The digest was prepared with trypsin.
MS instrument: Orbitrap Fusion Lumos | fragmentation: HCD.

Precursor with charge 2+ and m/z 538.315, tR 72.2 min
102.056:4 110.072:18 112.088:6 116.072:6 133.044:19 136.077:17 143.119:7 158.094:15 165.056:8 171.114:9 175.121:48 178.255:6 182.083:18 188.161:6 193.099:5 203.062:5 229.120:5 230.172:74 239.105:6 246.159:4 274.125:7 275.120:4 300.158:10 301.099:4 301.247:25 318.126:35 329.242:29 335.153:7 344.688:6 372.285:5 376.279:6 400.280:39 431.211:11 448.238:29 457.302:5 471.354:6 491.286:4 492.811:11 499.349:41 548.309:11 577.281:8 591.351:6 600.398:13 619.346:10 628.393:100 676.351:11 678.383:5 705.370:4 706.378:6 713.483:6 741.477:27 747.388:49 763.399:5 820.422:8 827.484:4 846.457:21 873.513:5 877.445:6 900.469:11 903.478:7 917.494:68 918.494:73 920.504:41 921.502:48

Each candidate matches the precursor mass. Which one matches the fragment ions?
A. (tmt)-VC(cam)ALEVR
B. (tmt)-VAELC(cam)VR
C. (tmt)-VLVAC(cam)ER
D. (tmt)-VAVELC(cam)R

D.

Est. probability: 99%
Labelled peaks:
y1: 175.121
y2: 335.153
y3: 448.238
y4: 577.281
y5: 676.351
y6: 747.388
b1: 329.242
b2: 400.280
b3: 499.349
b4: 628.393
b5: 741.477
y1-NH3: 158.094
y2-NH3: 318.126
y3-NH3: 431.211
a1: 301.247
a2: 372.285
a3: 471.354
a4: 600.398
a5: 713.483
int AV-CO: 143.119
int AV: 171.114
int VE: 229.120
int LC(cam): 274.125
int AVE: 300.158
E immonium: 102.056
R-NH3 immonium: 112.088
C(cam) immonium: 133.044
intact tag: 230.172